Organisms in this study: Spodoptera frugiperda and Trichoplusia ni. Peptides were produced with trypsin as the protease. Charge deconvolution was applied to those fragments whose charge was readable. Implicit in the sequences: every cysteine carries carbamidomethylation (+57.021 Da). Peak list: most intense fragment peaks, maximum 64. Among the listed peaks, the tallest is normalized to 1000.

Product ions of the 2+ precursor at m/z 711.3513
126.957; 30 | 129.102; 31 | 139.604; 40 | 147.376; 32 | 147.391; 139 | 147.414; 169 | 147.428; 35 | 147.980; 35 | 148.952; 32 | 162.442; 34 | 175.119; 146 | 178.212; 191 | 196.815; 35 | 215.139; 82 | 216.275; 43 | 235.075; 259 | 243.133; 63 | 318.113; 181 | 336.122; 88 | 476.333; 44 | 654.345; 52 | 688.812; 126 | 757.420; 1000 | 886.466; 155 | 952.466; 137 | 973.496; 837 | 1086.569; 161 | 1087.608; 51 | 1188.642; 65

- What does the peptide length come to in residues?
  Its length is 13 residues.

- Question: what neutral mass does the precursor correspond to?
  Computed: 1420.688 Da. Method: (m/z − 1.00728) × 2.

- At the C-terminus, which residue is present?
  R, that is, arginine.

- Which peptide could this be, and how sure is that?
  M[Oxidation]STLSEPSAVVER [99%]

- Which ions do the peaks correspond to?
  y1+ = 175.119, internal TL = 215.139, b2+ = 235.075, b3-H2O+ = 318.113, b3+ = 336.122, y7+ = 757.420, y8+ = 886.466, y9+ = 973.496, y10+ = 1086.569

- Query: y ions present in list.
  y1, y7, y8, y9 and y10.

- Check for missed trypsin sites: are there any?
  Zero.

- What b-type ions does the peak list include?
  b2 and b3.

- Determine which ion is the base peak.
  The signal at m/z 757.420 corresponds to y7+, namely the last 7 residues (PSAVVER), charge 1+.